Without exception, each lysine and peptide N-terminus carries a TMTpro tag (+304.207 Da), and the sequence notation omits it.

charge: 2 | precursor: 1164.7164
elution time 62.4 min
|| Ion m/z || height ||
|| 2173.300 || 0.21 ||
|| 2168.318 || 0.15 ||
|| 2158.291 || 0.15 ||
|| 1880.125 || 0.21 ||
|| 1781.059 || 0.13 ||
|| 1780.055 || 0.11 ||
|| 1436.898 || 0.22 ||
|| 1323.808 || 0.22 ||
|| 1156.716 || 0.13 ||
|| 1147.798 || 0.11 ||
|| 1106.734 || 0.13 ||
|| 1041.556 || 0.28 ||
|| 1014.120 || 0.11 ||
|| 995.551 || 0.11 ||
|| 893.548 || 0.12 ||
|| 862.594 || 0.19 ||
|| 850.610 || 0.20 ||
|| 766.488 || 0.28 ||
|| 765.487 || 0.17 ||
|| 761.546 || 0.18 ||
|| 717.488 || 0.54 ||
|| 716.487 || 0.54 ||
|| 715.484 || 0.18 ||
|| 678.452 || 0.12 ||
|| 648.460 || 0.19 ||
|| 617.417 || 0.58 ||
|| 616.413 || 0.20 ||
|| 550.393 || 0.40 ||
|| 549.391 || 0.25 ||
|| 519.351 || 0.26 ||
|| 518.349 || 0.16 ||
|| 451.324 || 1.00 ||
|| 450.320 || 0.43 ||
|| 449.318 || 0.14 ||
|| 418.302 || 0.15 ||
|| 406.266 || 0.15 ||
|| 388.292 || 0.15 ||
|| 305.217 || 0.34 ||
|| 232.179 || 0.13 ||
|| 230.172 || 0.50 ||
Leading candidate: LKQQSELQSQVK (confidence 99%)
Mods: only the fixed ones | Chemical formula: C84[13C]21H181N21[15N]6O30 | Theoretical neutral mass: 2327.3994 Da | Mass error: +8.1 ppm | Intensity explained: 27% | Backbone bonds with an ion: 8 of 11 | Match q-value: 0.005 | Neutral mass: 2327.418 Da | Stretches of unproven order: S5-L7
Identified fragments: 451.324 -> y1; 550.393 -> y2; 678.452 -> y3; 765.487 -> y4; 893.548 -> y5; 418.302 -> b1; 850.610 -> b2; 1106.734 -> b4; 305.217 -> intact tag

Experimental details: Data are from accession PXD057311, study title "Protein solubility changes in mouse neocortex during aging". Sample source (organism): Mus musculus. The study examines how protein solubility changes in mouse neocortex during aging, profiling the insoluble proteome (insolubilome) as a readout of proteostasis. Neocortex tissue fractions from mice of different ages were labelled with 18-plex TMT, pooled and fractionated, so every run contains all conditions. Experimental condition: run type: fraction series; material: neocortex; fraction: basic pH fraction 20. Protein digestion was performed with trypsin. Peptides were fragmented with HCD and the spectra were recorded on Orbitrap Exploris 480.